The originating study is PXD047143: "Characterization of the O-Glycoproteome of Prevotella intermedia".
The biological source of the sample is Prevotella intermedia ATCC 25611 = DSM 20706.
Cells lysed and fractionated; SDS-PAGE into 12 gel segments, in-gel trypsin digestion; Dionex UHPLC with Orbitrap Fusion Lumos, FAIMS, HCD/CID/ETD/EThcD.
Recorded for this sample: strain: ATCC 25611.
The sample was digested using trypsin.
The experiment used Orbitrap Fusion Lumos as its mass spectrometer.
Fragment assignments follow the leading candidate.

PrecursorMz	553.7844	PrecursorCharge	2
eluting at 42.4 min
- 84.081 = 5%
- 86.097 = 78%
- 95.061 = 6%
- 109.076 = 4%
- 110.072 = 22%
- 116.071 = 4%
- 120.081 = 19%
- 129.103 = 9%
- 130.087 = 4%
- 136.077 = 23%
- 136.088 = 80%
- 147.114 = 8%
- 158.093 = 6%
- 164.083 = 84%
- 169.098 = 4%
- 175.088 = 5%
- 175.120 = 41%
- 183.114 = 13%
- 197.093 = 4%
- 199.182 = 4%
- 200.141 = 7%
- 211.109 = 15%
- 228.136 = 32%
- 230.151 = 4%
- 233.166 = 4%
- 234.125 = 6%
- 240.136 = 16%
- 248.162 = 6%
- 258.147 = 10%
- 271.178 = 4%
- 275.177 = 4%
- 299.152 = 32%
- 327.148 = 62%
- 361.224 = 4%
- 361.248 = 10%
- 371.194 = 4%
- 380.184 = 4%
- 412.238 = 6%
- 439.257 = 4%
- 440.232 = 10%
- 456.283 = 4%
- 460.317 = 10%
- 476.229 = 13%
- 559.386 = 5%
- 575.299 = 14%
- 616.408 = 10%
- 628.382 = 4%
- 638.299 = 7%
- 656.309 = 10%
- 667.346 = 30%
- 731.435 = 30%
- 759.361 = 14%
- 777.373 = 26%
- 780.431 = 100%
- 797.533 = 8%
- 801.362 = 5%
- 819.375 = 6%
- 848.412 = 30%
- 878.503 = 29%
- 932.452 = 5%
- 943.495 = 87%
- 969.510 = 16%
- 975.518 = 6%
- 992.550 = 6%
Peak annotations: imm L/I = 86.097, imm H = 110.072, imm Y = 136.077, a1 = 136.088, y1-NH3 = 158.093, b1 = 164.083, y1 = 175.120, y2-NH3 = 271.178, a2 = 299.152, b2 = 327.148, a3 = 412.238, b3 = 440.232, b5-H2O = 638.299, b5 = 656.309, y5 = 667.346, y6 = 780.431, b6-H2O = 801.362, b6 = 819.375, b7 = 932.452, y7 = 943.495
Leading candidate: [Delta:H(2)C(2)]-HYIDTYLR (favoured, 70%)
Observed mass: 1105.554 Da